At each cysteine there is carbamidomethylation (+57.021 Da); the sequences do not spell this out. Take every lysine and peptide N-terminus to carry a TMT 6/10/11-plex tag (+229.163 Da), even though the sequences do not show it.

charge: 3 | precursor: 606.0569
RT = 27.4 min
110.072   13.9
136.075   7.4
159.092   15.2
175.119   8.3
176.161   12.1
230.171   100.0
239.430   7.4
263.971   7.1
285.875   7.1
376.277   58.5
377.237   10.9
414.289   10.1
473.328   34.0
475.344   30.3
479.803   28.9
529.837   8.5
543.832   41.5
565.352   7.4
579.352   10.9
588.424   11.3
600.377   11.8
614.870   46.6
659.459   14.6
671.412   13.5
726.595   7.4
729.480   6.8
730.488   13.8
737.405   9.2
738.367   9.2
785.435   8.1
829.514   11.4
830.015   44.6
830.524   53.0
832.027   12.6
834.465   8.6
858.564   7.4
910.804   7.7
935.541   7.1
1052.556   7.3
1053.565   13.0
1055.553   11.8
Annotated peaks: 230.171: cleaved tag, 376.277: y1, 475.344: y2, 479.803: b4++, 543.832: b5++, 579.352: b6++, 588.424: y3, 600.377: parent-NH3+++, 614.870: b7++, 659.459: y4, 671.412: b8++, 729.480: y9++, 858.564: y6
Match: EKLEQAAIVK 99%
Mods: only the fixed ones
Error: +2.8 ppm
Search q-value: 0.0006
Neutral mass: 1815.149 Da

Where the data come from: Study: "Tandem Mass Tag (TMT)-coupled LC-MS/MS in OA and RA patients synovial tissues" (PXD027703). Sample source (organism): Homo sapiens. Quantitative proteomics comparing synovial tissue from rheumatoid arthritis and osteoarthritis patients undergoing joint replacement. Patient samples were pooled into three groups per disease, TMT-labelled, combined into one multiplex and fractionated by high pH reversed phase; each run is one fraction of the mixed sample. Conditions of this sample: run type: fraction series; material: synovial tissue; mixed groups: rheumatoid arthritis pools and osteoarthritis pools; extract: high pH reversed-phase peptide fraction. Protease used: trypsin. The instrument in this experiment was Q Exactive; ions were fragmented by HCD.